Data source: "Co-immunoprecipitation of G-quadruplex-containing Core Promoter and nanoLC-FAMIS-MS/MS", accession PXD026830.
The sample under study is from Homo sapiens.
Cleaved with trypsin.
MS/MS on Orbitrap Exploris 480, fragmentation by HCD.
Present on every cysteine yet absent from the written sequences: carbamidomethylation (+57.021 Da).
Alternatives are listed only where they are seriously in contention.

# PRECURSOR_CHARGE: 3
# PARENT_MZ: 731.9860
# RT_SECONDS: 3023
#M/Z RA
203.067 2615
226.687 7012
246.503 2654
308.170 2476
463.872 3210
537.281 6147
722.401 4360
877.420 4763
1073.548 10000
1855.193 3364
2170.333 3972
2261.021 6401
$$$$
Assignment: SDSESEEEDLPVGEEVCKR
Posterior probability: 60%
Other possibilities: another sequence or form (40%)
Measured neutral mass: 2192.936 Da
Annotation:
b2	203.067
y9^2+	537.281
y7	877.420
y9	1073.548